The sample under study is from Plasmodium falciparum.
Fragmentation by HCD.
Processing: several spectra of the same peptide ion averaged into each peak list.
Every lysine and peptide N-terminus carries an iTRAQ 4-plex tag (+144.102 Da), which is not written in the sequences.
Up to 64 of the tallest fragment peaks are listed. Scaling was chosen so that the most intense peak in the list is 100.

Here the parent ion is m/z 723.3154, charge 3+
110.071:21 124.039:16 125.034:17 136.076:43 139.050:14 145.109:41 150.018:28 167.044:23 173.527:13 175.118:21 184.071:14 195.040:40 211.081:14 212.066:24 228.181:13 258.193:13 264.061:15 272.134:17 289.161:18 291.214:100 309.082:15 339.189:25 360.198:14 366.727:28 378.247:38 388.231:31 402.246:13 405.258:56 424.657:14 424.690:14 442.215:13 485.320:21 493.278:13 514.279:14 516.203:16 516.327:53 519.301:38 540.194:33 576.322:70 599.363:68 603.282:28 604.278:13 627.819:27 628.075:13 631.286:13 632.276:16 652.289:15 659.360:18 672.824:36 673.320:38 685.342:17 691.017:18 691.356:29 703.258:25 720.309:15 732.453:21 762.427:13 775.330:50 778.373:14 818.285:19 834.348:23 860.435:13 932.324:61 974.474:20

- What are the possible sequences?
  S[Phospho]NNYDNVVNSNM[Oxidation]GNNK
Confidence: 98%

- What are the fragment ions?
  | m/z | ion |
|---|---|
| 136.076 | Y immonium |
| 145.109 | cleaved tag |
| 291.214 | y1 |
| 388.231 | y2-17 |
| 405.258 | y2 |
| 442.215 | b3-98 |
| 519.301 | y3 |
| 540.194 | b3 |
| 576.322 | y4 |
| 659.360 | y5-64 |
| 703.258 | b4 |
| 720.309 | b5-98 |
| 818.285 | b5 |
| 834.348 | b6-98 |
| 860.435 | y7-64 |
| 932.324 | b6 |
| 974.474 | y8-64 |

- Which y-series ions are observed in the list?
  y1, y2, y3 and y4.